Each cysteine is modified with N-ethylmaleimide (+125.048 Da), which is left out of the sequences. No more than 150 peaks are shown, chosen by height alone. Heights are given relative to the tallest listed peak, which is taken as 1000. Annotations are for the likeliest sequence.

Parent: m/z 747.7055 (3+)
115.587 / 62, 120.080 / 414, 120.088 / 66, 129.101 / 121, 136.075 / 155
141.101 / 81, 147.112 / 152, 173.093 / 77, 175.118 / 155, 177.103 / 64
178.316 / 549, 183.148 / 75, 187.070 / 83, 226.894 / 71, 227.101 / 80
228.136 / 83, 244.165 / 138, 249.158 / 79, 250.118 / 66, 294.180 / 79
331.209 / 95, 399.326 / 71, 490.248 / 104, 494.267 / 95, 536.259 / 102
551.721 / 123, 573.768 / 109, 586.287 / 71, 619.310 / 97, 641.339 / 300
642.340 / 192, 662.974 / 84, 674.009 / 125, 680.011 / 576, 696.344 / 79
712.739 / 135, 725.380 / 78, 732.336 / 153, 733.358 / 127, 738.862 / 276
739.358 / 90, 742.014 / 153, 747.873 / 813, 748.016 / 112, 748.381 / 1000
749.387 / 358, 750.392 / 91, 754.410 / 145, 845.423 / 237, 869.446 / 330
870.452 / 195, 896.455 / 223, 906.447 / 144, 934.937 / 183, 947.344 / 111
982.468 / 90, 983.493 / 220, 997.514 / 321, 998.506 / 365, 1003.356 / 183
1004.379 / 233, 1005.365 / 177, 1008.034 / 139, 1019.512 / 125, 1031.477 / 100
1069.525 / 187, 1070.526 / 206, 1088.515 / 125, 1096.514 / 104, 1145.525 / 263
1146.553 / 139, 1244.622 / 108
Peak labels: y1 +R (175.118) | y3 +GV (331.209) | y4 +Y (494.267) | y5 +F (641.339) | y6 +I (754.410) | y7 +D (869.446) | y8 +Q (997.514) | b6 (732.336) | b7 +L (845.423) | b9 +GE (1031.477) | b10 +G (1088.515) | b11 +G (1145.525) | b12 +V (1244.622) | y8-H2O^2+ (490.248) | parent-NH3^3+ (742.014) | imm(F) (120.080) | imm(Y) (136.075) | y5 isotope (642.340) | y7 isotope (870.452)
Possible sequences:
#1 REGNQFLGEGGVQDIFYGVR: firm
PTMs: none; Chemical formula: C99H149N29O31; Share of listed intensity explained: 28%; Bond coverage: 12 of 19; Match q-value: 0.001; Measured neutral mass: 2240.095 Da; Cleavage: one end was not made by the enzyme

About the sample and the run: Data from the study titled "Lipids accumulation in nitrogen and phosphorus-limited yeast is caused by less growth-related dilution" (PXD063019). The study's record names Yarrowia lipolytica and Rhodotorula toruloides. The protease used was trypsin. Acquired with HCD fragmentation.